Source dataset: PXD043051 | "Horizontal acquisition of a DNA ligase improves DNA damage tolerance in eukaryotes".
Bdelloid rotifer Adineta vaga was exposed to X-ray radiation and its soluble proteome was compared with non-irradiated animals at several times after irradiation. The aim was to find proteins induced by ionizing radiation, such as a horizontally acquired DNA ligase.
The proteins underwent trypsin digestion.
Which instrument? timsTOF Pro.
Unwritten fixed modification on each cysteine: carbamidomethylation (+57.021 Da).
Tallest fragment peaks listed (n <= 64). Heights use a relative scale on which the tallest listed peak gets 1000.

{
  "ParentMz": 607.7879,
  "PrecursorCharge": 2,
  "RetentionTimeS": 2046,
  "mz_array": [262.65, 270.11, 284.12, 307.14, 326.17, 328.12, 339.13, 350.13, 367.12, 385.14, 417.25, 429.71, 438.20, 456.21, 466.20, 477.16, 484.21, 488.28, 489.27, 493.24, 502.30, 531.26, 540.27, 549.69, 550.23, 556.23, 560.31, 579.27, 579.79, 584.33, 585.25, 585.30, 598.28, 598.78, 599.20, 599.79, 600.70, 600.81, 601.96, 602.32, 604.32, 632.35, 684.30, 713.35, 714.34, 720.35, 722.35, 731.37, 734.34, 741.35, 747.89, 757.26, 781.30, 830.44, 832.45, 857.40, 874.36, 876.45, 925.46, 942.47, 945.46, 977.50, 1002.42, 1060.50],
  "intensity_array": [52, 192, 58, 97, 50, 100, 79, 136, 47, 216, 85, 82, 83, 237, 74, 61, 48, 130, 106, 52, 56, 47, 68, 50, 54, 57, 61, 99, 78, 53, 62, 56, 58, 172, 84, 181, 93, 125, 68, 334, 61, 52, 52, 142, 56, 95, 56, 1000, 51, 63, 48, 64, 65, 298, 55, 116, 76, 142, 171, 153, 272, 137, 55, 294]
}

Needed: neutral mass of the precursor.
Computed: 1213.561 Da. Method: (m/z − 1.00728) × 2.

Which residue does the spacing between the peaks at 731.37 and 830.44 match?
The match is valine (V): gap 99.07, residue mass 99.07.

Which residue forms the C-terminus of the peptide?
Arginine, i.e. R.

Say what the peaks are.
417.25 → y3+
488.28 → y4+
602.32 → y5+
731.37 → y6+
830.44 → y7+
945.46 → y8+
1060.50 → y9+
579.27 → y10++
270.11 → b3+
385.14 → b4+
484.21 → b5+
585.30 → y5-NH3+
713.35 → y6-H2O+
714.34 → y6-NH3+
367.12 → b4-H2O+
466.20 → b5-H2O+
781.30 → b8-NH3+
456.21 → a5+
598.78 → precursor-H2O++
556.23 → internal PDDVE

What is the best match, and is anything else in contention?
GPDDVENAIER
Chance of being right: 0.99

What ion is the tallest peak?
Assignment for m/z 731.37: y6+, i.e. the last 6 residues (ENAIER), charge 1+.

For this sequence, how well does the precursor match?
Expected m/z 607.7860; deviation +3.1 ppm.

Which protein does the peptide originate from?
Uncharacterized protein (EDS130_LOCUS1643, A0A813R526, Adineta ricciae), residues 94 to 104 (other genes whose proteins hold it: 6).